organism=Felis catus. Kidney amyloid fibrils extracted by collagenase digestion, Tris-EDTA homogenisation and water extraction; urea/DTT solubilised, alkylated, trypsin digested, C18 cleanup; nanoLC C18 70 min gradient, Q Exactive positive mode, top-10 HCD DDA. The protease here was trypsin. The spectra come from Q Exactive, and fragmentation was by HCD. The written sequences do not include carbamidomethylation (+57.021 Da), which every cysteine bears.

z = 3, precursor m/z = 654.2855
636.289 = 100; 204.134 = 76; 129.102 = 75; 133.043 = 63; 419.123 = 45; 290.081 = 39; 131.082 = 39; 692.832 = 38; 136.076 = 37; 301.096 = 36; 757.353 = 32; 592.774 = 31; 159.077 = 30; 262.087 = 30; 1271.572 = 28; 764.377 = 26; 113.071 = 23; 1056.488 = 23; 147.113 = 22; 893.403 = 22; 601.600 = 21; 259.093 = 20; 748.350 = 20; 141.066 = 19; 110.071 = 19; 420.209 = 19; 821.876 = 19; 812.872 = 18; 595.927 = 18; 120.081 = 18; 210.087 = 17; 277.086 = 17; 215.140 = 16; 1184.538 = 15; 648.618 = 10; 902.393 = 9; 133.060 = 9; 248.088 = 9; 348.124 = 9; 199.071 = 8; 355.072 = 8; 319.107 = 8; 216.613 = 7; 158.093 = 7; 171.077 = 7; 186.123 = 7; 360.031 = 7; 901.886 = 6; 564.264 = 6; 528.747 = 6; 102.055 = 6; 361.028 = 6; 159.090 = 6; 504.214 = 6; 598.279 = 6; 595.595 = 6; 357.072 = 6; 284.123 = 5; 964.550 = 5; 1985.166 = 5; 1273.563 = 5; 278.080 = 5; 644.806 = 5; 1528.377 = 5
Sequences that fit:
- GTCEEISGAYEKTDTDGK - 0.99
Chemical formula: C79H125N21O35S | Theoretical neutral mass: 1959.8368 Da | Explained intensity: 76% | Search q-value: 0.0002 | From protein: Protein AMBP (AMBP, E1CJT2) | Residues: 89-106
Ion assignments: 147.113 [y1], 204.134 [y2], 420.209 [y4], 636.289 [y6], 764.377 [y7], 1056.488 [y9], 528.747 [y9++], 564.264 [y10++], 1184.538 [y11], 592.774 [y11++], 1271.572 [y12], 692.832 [y13++], 757.353 [y14++], 821.876 [y15++], 901.886 [y16++], 601.600 [y16+++], 159.077 [b2], 319.107 [b3], 129.102 [y1-H2O], 186.123 [y2-H2O], 748.350 [y14-H2O++], 812.872 [y15-H2O++], 141.066 [b2-H2O], 301.096 [b3-H2O], 131.082 [a2], 259.093 [int EE], 262.087 [int TC], 290.081 [int CE], 419.123 [int CEE], 102.055 [immonium E], 133.043 [immonium C(cam)], 136.076 [immonium Y], 902.393 [y16++ iso1]